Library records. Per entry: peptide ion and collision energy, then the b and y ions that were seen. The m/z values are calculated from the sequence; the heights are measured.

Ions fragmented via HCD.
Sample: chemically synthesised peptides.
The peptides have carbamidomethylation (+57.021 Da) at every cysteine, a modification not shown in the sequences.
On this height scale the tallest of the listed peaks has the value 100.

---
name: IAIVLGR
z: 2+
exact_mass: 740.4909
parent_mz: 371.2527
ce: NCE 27
peakList:
- [175.119, 7, "y1"]
- [185.128, 40, "b2"]
- [232.140, 8, "y2"]
- [279.192, 3, "y5++"]
- [298.213, 6, "b3"]
- [345.224, 39, "y3"]
- [397.281, 2, "b4"]
- [444.293, 76, "y4"]
- [557.377, 100, "y5"]
- [628.414, 62, "y6"]

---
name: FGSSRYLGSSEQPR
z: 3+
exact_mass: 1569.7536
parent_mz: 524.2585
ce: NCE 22
peakList:
- [205.097, 24, "b2"]
- [272.172, 10, "y2"]
- [308.656, 10, "y5++"]
- [352.172, 10, "y6++"]
- [400.230, 14, "y3"]
- [406.208, 14, "b7++"]
- [478.235, 5, "b9++"]
- [529.273, 14, "y4"]
- [616.305, 19, "y5"]
- [640.323, 14, "y11++"]
- [683.839, 81, "y12++"]
- [703.337, 19, "y6"]
- [712.350, 100, "y13++"]
- [760.358, 29, "y7"]
- [811.410, 5, "b7"]
- [868.431, 5, "b8"]

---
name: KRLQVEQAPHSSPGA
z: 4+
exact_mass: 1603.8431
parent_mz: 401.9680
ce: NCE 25
peakList:
- [147.076, 5, "y2"]
- [244.129, 2, "y3"]
- [313.211, 1, "b5++"]
- [377.732, 5, "b6++"]
- [396.560, 5, "b10+++"]
- [425.570, 10, "b11+++"]
- [441.761, 3, "b7++"]
- [454.581, 75, "b12+++"]
- [477.280, 4, "b8++"]
- [486.932, 4, "b13+++"]
- [505.939, 100, "b14+++"]
- [594.336, 7, "b10++"]
- [637.852, 3, "b11++"]
- [681.368, 14, "b12++"]

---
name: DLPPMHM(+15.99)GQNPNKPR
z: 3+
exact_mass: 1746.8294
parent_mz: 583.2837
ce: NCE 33
peakList:
- [175.119, 6, "y1"]
- [229.118, 17, "b2"]
- [272.172, 15, "y2"]
- [306.185, 25, "y5++"]
- [363.206, 4, "y6++"]
- [400.267, 6, "y3"]
- [514.310, 7, "y4"]
- [597.793, 17, "y10++"]
- [611.362, 37, "y5"]
- [663.314, 8, "y11++"]
- [711.840, 64, "y12++"]
- [725.405, 14, "y6"]
- [760.366, 100, "y13++"]
- [853.464, 3, "y7"]
- [910.485, 7, "y8"]
- [1057.521, 4, "y9"]

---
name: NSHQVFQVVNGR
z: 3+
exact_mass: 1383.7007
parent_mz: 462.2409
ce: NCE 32
peakList:
- [175.119, 15, "y1"]
- [202.082, 1, "b2"]
- [223.130, 2, "y4++"]
- [232.140, 8, "y2"]
- [283.638, 3, "b5++"]
- [339.141, 12, "b3"]
- [346.183, 49, "y3"]
- [357.172, 5, "b6++"]
- [421.201, 5, "b7++"]
- [445.252, 100, "y4"]
- [467.200, 42, "b4"]
- [544.320, 83, "y5"]
- [566.268, 62, "b5"]
- [672.379, 33, "y6"]
- [713.337, 19, "b6"]
- [819.447, 3, "y7"]
- [841.395, 15, "b7"]
- [940.464, 3, "b8"]

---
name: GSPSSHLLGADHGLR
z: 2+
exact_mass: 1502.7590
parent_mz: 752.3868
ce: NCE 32
peakList:
- [145.061, 1, "b2"]
- [175.119, 15, "y1"]
- [329.146, 3, "b4"]
- [345.224, 10, "y3"]
- [416.178, 3, "b5"]
- [482.283, 97, "y4"]
- [544.802, 23, "y10++"]
- [553.237, 19, "b6"]
- [588.318, 15, "y11++"]
- [597.310, 11, "y5"]
- [631.834, 6, "y12++"]
- [666.321, 38, "b7"]
- [668.347, 8, "y6"]
- [680.360, 100, "y13++"]
- [723.876, 8, "y14++"]
- [725.369, 82, "y7"]
- [779.405, 20, "b8"]
- [836.426, 3, "b9"]
- [838.453, 93, "y8"]
- [907.463, 4, "b10"]
- [951.537, 56, "y9"]
- [1022.490, 17, "b11"]
- [1088.596, 20, "y10"]
- [1159.549, 3, "b12"]
- [1175.628, 11, "y11"]
- [1262.660, 9, "y12"]
- [1329.655, 2, "b14"]
- [1359.713, 2, "y13"]

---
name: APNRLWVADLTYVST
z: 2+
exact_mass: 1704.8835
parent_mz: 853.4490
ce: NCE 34
peakList:
- [120.066, 20, "y1"]
- [169.097, 10, "b2"]
- [207.098, 25, "y2"]
- [283.140, 8, "b3"]
- [419.240, 17, "b7++"]
- [439.241, 14, "b4"]
- [454.759, 12, "b8++"]
- [512.272, 74, "b9++"]
- [552.325, 15, "b5"]
- [568.814, 10, "b10++"]
- [619.338, 19, "b11++"]
- [738.405, 37, "b6"]
- [837.473, 57, "b7"]
- [908.510, 27, "b8"]
- [1023.537, 100, "b9"]
- [1136.621, 28, "b10"]
- [1237.669, 35, "b11"]
- [1400.732, 24, "b12"]